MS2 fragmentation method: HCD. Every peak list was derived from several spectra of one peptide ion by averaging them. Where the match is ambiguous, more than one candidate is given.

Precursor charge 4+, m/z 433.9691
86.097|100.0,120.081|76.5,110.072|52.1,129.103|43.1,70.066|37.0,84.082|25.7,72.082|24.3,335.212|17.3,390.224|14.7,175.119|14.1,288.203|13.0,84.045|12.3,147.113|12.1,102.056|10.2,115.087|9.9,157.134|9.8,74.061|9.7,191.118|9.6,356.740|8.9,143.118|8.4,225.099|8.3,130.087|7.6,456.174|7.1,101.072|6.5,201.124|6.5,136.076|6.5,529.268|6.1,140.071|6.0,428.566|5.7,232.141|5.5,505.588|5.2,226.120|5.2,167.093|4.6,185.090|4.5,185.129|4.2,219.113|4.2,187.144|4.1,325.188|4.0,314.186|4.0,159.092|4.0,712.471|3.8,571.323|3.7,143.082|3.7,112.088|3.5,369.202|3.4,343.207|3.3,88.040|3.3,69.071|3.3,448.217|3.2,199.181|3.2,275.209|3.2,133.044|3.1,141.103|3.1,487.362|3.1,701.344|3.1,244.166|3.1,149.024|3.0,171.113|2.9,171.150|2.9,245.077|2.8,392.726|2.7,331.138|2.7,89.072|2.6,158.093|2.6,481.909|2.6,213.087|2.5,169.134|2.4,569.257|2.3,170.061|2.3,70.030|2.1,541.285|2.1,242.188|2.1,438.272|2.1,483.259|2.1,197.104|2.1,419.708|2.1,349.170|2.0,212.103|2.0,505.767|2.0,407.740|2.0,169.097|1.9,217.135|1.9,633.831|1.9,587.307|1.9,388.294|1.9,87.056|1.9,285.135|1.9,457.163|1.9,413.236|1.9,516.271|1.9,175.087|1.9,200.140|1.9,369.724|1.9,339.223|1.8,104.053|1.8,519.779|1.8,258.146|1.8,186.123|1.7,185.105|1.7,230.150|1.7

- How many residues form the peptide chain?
  The peptide has 15 residues.

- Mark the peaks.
  y1 175.119
y3 343.207
y6^2 335.212
y7^2 392.726
y8^3 314.186
y10^3 390.224
y11^3 428.566
y12^3 481.909
y13^3 505.588
y14^3 529.268
b2 219.113
y1-NH3 158.093
y9-NH3^2 519.779
y11-NH3^2 633.831
a2 191.118
int. AA-CO 115.087
int. PA-CO 141.103
int. AA 143.082
int. GL-CO 143.118
int. PA 169.097
int. GL 171.113
immonium P 70.066
immonium L/I 86.097
immonium D 88.040
immonium R-NH3 112.088
immonium F 120.081
immonium C(cam) 133.044

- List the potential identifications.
  FAAC[+57.0215]N[+0.9840]LDRN[+0.9840]GLRPAR (confident)

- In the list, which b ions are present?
  b2.

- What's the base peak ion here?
  m/z 86.097 corresponds to immonium L/I, i.e. the immonium ion of leucine or isoleucine.

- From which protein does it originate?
  Glutamate synthase [NADPH] large chain (gltB, P09831), residues 346 to 360.